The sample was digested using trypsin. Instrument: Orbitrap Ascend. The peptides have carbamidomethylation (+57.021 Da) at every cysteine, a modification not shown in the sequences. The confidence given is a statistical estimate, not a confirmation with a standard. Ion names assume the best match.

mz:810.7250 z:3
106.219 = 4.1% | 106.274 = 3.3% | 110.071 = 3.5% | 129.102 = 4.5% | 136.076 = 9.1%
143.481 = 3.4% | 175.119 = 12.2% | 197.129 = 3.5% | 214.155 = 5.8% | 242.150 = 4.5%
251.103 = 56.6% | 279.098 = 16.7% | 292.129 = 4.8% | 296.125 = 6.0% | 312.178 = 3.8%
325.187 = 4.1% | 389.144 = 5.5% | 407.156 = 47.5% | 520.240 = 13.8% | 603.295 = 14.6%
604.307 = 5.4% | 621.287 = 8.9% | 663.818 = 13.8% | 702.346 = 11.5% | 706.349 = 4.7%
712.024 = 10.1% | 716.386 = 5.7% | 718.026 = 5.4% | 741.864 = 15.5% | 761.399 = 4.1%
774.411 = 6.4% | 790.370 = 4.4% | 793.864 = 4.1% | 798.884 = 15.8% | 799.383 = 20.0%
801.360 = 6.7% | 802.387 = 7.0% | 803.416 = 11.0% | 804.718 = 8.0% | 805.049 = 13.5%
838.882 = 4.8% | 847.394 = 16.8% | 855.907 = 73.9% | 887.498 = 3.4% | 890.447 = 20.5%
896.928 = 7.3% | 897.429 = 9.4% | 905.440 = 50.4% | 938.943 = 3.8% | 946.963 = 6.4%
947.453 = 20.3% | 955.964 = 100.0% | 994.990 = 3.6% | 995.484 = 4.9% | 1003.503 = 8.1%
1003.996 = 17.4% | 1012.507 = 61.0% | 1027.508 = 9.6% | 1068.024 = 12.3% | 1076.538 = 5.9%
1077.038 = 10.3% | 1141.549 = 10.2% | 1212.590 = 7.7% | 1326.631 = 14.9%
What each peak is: [(175.12, "y1"), (312.18, "y2"), (603.30, "y5"), (716.39, "y6"), (803.42, "y7"), (890.45, "y8"), (1027.51, "y9"), (1141.55, "y10"), (1212.59, "y11"), (1326.63, "y12"), (663.82, "y12++"), (741.86, "y14++"), (798.88, "y15++"), (855.91, "y16++"), (905.44, "y17++"), (955.96, "y18++"), (1012.51, "y19++"), (1076.54, "y20++"), (718.03, "y20+++"), (279.10, "b2"), (407.16, "b3"), (520.24, "b4"), (621.29, "b5"), (790.37, "y15-NH3++"), (847.39, "y16-NH3++"), (896.93, "y17-NH3++"), (946.96, "y18-H2O++"), (947.45, "y18-NH3++"), (1003.50, "y19-H2O++"), (1004.00, "y19-NH3++"), (1068.02, "y20-NH3++"), (389.14, "b3-H2O"), (702.35, "b6-H2O"), (251.10, "a2"), (804.72, "prec-H2O+++"), (805.05, "prec-NH3+++"), (214.16, "int(QL-CO)"), (242.15, "int(QL)"), (292.13, "int(YQ)"), (110.07, "Imm-H"), (136.08, "Imm-Y"), (799.38, "y15++ 13C"), (897.43, "y17-NH3++ 13C"), (1077.04, "y20++ 13C")]
Ranking: {"DYQLTVNNGVNANHSSIGSFHR": "high, 99%"}
PTMs: none
Chemical formula: C103H156N34O35
Theoretical neutral mass: 2429.1472 Da
Mass error: +2.4 ppm
Backbone bonds with an ion: 17 of 21
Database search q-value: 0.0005